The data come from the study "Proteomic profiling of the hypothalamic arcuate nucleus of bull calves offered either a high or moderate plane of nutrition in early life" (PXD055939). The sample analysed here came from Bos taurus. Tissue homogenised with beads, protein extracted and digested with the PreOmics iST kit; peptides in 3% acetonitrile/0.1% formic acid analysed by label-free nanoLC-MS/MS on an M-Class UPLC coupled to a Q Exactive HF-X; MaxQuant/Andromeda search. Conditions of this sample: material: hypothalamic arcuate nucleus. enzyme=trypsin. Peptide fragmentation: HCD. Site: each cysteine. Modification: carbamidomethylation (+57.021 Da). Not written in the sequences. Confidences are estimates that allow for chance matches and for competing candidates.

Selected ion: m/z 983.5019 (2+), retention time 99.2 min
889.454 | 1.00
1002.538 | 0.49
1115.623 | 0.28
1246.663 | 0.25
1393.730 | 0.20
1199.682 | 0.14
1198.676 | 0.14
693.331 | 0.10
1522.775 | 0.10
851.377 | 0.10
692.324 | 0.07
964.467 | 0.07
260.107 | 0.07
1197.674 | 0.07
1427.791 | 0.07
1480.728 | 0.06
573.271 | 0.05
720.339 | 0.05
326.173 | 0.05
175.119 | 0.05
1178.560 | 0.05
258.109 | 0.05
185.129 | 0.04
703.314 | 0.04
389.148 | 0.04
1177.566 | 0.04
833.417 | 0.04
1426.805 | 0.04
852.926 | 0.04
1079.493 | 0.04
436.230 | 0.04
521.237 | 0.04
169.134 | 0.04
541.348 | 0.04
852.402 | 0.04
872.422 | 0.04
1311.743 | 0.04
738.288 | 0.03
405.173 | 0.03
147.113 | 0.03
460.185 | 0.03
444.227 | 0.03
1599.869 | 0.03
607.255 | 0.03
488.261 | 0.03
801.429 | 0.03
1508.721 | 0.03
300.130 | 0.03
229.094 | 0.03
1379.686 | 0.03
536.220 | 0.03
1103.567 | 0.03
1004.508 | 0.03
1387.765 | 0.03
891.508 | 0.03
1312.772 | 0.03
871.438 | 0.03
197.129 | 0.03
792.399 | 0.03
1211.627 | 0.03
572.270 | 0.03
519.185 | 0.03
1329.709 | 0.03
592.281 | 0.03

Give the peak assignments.
- int PV-CO, 169.134
- y1, 175.119
- b2, 185.129
- int PV, 197.129
- int QE, 258.109
- int MQ, 260.107
- int MQE, 389.148
- y3, 436.230
- b4, 444.227
- int AMQE, 460.185
- int MQEF, 536.220
- b5, 573.271
- y6, 693.331
- b6-NH3, 703.314
- b6, 720.339
- y7, 792.399
- b7, 851.377
- y8-H2O, 871.438
- y8-NH3, 872.422
- y8, 889.454
- b8, 964.467
- y9, 1002.538
- y10, 1115.623
- y11, 1246.663
- y12, 1393.730
- y13, 1522.775

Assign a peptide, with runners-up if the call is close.
- LAMQEFMILPVGAENFR, probability 0.99

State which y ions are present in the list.
y1, y3, y6, y7, y8, y9, y10, y11, y12 and y13.

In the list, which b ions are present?
b2, b4, b5, b6, b7 and b8.